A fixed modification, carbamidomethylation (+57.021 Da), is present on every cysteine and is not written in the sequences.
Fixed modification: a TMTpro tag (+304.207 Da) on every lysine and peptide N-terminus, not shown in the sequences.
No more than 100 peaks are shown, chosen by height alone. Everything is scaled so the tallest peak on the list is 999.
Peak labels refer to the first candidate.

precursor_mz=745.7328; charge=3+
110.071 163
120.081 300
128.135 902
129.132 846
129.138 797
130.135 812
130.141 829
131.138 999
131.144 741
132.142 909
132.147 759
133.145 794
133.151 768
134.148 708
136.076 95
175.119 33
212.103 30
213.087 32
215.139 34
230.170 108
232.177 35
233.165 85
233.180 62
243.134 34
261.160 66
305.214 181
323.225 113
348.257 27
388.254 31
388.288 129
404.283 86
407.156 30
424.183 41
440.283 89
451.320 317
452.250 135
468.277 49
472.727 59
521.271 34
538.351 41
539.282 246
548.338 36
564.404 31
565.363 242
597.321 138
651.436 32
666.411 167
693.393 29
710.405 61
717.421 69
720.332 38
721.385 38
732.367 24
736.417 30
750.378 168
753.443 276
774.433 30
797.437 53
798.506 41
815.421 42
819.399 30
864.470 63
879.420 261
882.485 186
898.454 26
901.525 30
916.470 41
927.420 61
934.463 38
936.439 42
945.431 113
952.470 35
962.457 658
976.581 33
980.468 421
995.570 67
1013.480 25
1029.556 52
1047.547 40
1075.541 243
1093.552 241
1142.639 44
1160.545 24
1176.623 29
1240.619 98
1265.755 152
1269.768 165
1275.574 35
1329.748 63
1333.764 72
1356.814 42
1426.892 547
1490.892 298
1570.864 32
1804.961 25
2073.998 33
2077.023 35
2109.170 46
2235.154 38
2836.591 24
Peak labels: reporter ion = 131.138, reporter ion = 132.142, reporter ion = 128.135, reporter ion = 129.132, reporter ion = 130.141, reporter ion = 130.135, reporter ion = 129.138, reporter ion = 133.145, reporter ion = 133.151, reporter ion = 132.147, reporter ion = 131.144, reporter ion = 134.148, b6-H2O = 962.457, b6 = 980.468, y1 = 451.320, imm(F) = 120.081, y4 = 753.443, b5 = 879.420, b2 = 539.282, b7-H2O = 1075.541, y2 = 565.363, b7 = 1093.552, y5 = 882.485, whole tag = 305.214, b4 = 750.378, y3 = 666.411, b1 = 452.250, b8 = 1240.619, int LF-CO = 233.165, y6 = 995.570, int LF = 261.160, y5-H2O = 864.470, b7-CH4SO = 1029.556, y7 = 1142.639, b5-CH4SO = 815.421, b6-CH4SO = 916.470, y2-NH3 = 548.338, a6 = 952.470, int TL = 215.139, int LE = 243.134, b2-H2O = 521.271, int PN = 212.103, y4-NH3 = 736.417, b8-CH4SO = 1176.623, b4-H2O = 732.367
Peptide call: M[+15.9949]SPNETLFLESTNK
Match probability: 99%
Modifications: oxidation on M1
Formula: C85[13C]14H161N19[15N]4O32S
Calculated monoisotopic mass: 2234.1750 Da
Precursor mass error: +0.7 ppm
Bonds covered: 12 of 13
Source protein: Ras-related GTP-binding protein (Rragc, A0ABK0LH83)
Organism: Rattus norvegicus
Precursor neutral mass: 2234.177 Da

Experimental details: Organism of origin: Rattus norvegicus. Enzyme used for proteolysis: trypsin. Recorded on Q Exactive HF.